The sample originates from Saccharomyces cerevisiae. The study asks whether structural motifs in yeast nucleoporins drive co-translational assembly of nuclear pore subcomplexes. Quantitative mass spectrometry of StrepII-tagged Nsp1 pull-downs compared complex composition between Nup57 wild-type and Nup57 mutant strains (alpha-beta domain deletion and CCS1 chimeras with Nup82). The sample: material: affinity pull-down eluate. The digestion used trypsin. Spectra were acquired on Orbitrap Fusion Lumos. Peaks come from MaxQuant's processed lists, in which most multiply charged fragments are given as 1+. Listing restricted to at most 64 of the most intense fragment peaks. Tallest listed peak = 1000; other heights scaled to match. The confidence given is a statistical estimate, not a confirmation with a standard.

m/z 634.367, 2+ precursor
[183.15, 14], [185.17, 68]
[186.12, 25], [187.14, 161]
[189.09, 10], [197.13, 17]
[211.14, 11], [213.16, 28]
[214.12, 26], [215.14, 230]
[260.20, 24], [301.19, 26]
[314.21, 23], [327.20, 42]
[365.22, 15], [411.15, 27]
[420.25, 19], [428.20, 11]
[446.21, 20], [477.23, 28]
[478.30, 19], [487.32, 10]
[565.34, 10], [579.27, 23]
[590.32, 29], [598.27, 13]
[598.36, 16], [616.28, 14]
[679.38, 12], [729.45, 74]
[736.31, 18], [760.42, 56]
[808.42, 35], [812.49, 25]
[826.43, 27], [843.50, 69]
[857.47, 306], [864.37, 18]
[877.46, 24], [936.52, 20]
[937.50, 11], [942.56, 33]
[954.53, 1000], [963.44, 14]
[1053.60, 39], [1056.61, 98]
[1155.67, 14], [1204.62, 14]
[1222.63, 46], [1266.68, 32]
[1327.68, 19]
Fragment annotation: 477.23 y(4) | 590.32 y(5) | 760.42 y(7) | 857.47 y(8) | 954.53 y(9) | 1053.60 y(10) | 215.14 b(2) | 314.21 b(3) | 565.34 b(6) | 936.52 y(9)-H2O | 937.50 y(9)-NH3 | 197.13 b(2)-H2O | 187.14 a(2) | 185.17 int(LV-CO) | 213.16 int(LV) | 365.22 int(PPGI) | 478.30 int(PPGII)
Suggested sequence: TLVPPGIISNEK [high]
Mods: none | Formula: C57H98N14O18 | Intensity explained: 70% | Bonds covered: 7 of 11 | Protein's organism: Saccharomyces cerevisiae | Observed mass: 1266.719 Da | Residues whose order the peaks leave open: T1-L2, S9-K12